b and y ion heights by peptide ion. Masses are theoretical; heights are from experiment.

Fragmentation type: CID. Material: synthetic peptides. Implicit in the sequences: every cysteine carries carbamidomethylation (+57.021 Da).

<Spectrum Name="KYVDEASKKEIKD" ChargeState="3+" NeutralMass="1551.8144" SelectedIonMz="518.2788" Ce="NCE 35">
<mzs>253.634 262.140 292.166 316.684 375.224 380.732 391.234 397.190 424.248 459.766 504.266 506.261 524.288 525.285 581.801 589.806 631.335 632.361 635.304 646.348 706.341 710.396 712.867 760.456 793.373 847.488 918.525 921.468 1047.568 1049.563 1162.595 1178.605 1261.663 1291.689</mzs>
<intensities>0.1 2.4 1.0 1.6 6.9 1.5 0.8 0.3 1.9 13.4 1.5 13.2 6.1 1.3 5.5 13.3 27.8 9.6 4.6 35.5 0.9 3.9 100.0 1.2 2.0 1.3 0.7 1.8 0.5 0.3 0.6 0.1 0.1 0.1</intensities>
<ann>"b4++" "y2" "b2" "y5++" "y3" "y6++" "b3" "b7++" "y7++" "y8++" "y4" "b4" "y9++" "b9++" "y10++" "b10++" "y11++" "y5" "b5" "b11++" "b6" "b12++" "y12++" "y6" "b7" "y7" "y8" "b8" "y9" "b9" "y10" "b10" "y11" "b11"</ann>
</Spectrum>

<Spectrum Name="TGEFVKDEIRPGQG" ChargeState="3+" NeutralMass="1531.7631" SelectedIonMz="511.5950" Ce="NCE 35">
<mzs>159.076 204.098 261.119 288.119 314.182 331.679 358.172 378.704 389.193 435.187 436.217 453.714 500.265 514.273 534.256 549.799 588.306 623.333 627.357 636.833 662.351 665.344 687.854 716.365 729.373 756.400 777.378 871.427 906.420 999.522 1019.504 1175.605</mzs>
<intensities>12.2 1.7 1.3 20.3 1.2 2.0 33.0 1.7 5.6 12.9 14.5 19.6 56.1 0.1 10.1 36.1 61.8 100.0 15.1 5.5 2.8 13.0 62.8 47.1 65.6 2.1 2.5 2.6 9.9 0.1 0.6 0.3</intensities>
<ann>"b2" "y2" "y3" "b3" "y6++" "b6++" "y4" "y7++" "b7++" "b4" "y8++" "b8++" "y9++" "y5" "b5" "y10++" "b10++" "y11++" "y6" "b11++" "b6" "b12++" "y12++" "y13++" "b13++" "y7" "b7" "y8" "b8" "y9" "b9" "b10"</ann>
</Spectrum>

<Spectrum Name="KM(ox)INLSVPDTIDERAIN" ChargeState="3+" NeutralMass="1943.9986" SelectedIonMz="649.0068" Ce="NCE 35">
<mzs>195.114 237.145 246.145 252.136 276.138 317.182 352.194 359.180 389.222 401.728 415.722 450.255 466.246 473.283 503.265 507.768 523.759 558.292 572.286 602.326 614.834 616.349 621.820 665.336 672.347 703.381 717.353 721.878 736.869 802.449 814.919 830.437 835.441 850.438 899.502 906.980 931.484 1014.529 1046.511 1115.577 1143.564 1228.661 1242.632 1329.664 1343.688</mzs>
<intensities>0.1 0.1 1.0 0.1 0.2 0.5 0.2 0.1 0.4 1.3 0.4 1.5 0.8 1.1 0.6 0.6 0.3 3.0 34.9 2.0 6.9 2.6 2.0 1.6 2.2 1.5 8.9 0.3 1.7 19.0 4.8 1.5 0.6 22.0 0.4 100.0 0.4 0.6 0.4 0.4 3.2 0.1 0.1 0.1 0.1</intensities>
<ann>"b3++" "y4++" "y2" "b4++" "b2" "y3" "b6++" "y6++" "b3" "b7++" "y7++" "b8++" "y8++" "y4" "b4" "b9++" "y9++" "b10++" "y10++" "y5" "b11++" "b5" "y11++" "y12++" "b12++" "b6" "y6" "y13++" "b13++" "b7" "b14++" "y7" "y15++" "b15++" "b8" "b16++" "y8" "b9" "y9" "b10" "y10" "b11" "y11" "y12" "b12"</ann>
</Spectrum>

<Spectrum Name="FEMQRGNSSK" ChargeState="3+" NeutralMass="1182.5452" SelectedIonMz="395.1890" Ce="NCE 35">
<mzs>147.113 161.092 218.114 234.145 277.118 321.177 324.675 346.663 375.174 388.704 408.159 432.195 435.220 454.224 475.711 492.241 518.746 519.227 536.217 648.342 692.318 863.383 907.441 950.415</mzs>
<intensities>1.0 0.1 0.1 0.2 15.9 0.4 2.3 1.1 0.6 100.0 0.4 0.2 0.4 75.9 0.5 0.9 21.0 14.8 0.3 0.1 0.2 0.1 0.1 0.1</intensities>
<ann>"y1" "y3++" "y4++" "y2" "b2" "y3" "y6++" "b5++" "b6++" "y7++" "b3" "b7++" "y4" "y8++" "b8++" "y5" "y9++" "b9++" "b4" "y6" "b5" "b7" "y8" "b8"</ann>
</Spectrum>

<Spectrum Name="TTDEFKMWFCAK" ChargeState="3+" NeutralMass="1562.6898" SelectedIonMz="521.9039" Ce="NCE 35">
<mzs>203.103 218.150 263.128 318.130 356.168 361.671 378.181 421.688 427.192 447.172 525.249 559.270 594.241 623.791 673.781 681.305 709.299 711.328 722.336 731.828 842.369 853.376 970.464 1039.455 1117.532</mzs>
<intensities>7.5 0.4 0.7 0.7 3.9 0.5 1.1 2.5 0.6 2.0 0.8 8.3 1.3 7.8 1.1 100.0 0.8 2.8 1.5 11.2 1.1 0.7 0.1 0.1 0.1</intensities>
<ann>"b2" "y2" "y4++" "b3" "y5++" "b6++" "y3" "y6++" "b7++" "b4" "y4" "y8++" "b5" "y9++" "b10++" "y10++" "b11++" "y5" "b6" "y11++" "y6" "b7" "y7" "b8" "y8"</ann>
</Spectrum>

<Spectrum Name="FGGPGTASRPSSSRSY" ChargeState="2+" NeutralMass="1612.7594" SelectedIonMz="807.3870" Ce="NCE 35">
<mzs>262.119 269.113 359.171 416.193 416.209 425.214 470.236 508.251 512.246 513.752 517.241 549.270 588.278 595.283 599.278 599.794 628.305 673.334 675.310 676.831 686.310 705.342 716.850 733.853 783.363 831.411 928.464 939.464 1015.496 1026.496 1097.533 1102.528 1189.560 1198.581 1255.603 1345.661 1352.655 1432.693</mzs>
<intensities>1.2 2.9 1.3 2.6 2.6 3.4 1.7 0.7 4.7 1.4 2.5 4.2 3.4 2.1 9.6 9.6 2.5 56.0 5.2 11.7 5.0 16.2 49.7 5.2 100.0 36.7 2.2 0.7 4.7 2.4 1.2 4.8 4.2 0.5 0.2 0.1 0.2 0.3</intensities>
<ann>"b3" "y2" "b4" "b5" "b9++" "y3" "y8++" "b11++" "y4" "y9++" "b6" "y10++" "b7" "b13++" "y5" "y11++" "y12++" "b14++" "b8" "y13++" "y6" "y14++" "b15++" "y15++" "y7" "b9" "b10" "y8" "b11" "y9" "y10" "b12" "b13" "y11" "y12" "b14" "y13" "b15"</ann>
</Spectrum>

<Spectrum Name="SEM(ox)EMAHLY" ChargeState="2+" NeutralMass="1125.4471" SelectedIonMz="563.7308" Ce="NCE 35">
<mzs>182.081 217.082 252.134 295.165 364.117 382.176 416.652 432.224 455.694 473.194 493.160 503.261 520.215 624.200 634.302 695.237 763.344 832.296 910.380 945.380</mzs>
<intensities>29.2 15.8 0.8 14.0 7.9 1.8 12.4 39.1 100.0 31.7 13.2 37.7 4.6 12.1 30.9 14.8 39.7 18.5 62.0 44.9</intensities>
<ann>"y1" "b2" "y4++" "y2" "b3" "y6++" "b7++" "y3" "y7++" "b8++" "b4" "y4" "y8++" "b5" "y5" "b6" "y6" "b7" "y7" "b8"</ann>
</Spectrum>

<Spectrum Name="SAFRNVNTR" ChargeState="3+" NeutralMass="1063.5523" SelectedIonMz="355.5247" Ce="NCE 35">
<mzs>138.587 159.076 175.119 195.608 231.627 245.143 276.167 288.648 302.164 306.145 338.182 380.215 390.210 395.204 445.728 453.749 462.246 489.267 489.278 576.289 603.321 675.357</mzs>
<intensities>0.1 10.4 0.2 0.3 0.4 1.1 1.4 0.4 0.1 0.6 4.7 3.3 10.7 0.6 6.9 100.0 0.3 3.4 3.4 0.9 0.2 0.2</intensities>
<ann>"y2++" "b2" "y1" "y3++" "b4++" "y4++" "y2" "b5++" "y5++" "b3" "b6++" "y6++" "y3" "b7++" "b8++" "y7++" "b4" "y8++" "y4" "b5" "y5" "b6"</ann>
</Spectrum>

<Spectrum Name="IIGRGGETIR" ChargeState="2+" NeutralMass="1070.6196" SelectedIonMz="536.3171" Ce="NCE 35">
<mzs>175.119 227.175 249.163 277.674 284.197 288.161 288.203 342.195 389.251 392.719 394.722 423.233 440.298 449.261 479.775 497.319 518.293 554.341 575.315 632.336 683.383 784.431 788.437 845.459 897.515</mzs>
<intensities>42.8 16.4 0.9 0.2 5.8 6.7 6.7 4.7 70.0 2.4 6.3 23.7 37.3 3.2 29.0 23.4 70.8 3.9 10.0 70.8 100.0 35.3 0.9 5.9 69.4</intensities>
<ann>"y1" "b2" "b5++" "b6++" "b3" "y5++" "y2" "b7++" "y3" "b8++" "y7++" "y8++" "b4" "b9++" "y9++" "b5" "y4" "b6" "y5" "y6" "b7" "b8" "y7" "y8" "b9"</ann>
</Spectrum>

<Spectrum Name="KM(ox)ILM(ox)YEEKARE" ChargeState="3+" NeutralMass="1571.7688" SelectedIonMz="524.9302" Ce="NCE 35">
<mzs>148.060 188.103 195.114 252.150 276.138 304.162 316.672 325.174 375.199 381.193 389.222 462.725 471.227 502.306 503.294 536.242 592.784 599.796 632.336 635.315 649.326 649.341 713.365 722.844 761.379 812.404 924.442 941.447 1070.490 1071.478 1184.562 1297.646</mzs>
<intensities>0.6 0.1 2.2 5.2 6.5 4.1 13.5 2.8 17.8 1.3 5.4 6.3 4.8 8.5 13.1 8.1 18.8 1.4 26.7 1.7 66.0 66.0 49.4 100.0 6.3 2.9 7.5 4.5 2.6 3.4 1.0 0.1</intensities>
<ann>"y1" "y3++" "b3++" "y4++" "b2" "y2" "y5++" "b5++" "y3" "y6++" "b3" "y7++" "b7++" "b4" "y4" "y8++" "y9++" "b9++" "y5" "b10++" "y10++" "b5" "b11++" "y11++" "y6" "b6" "y7" "b7" "b8" "y8" "y9" "y10"</ann>
</Spectrum>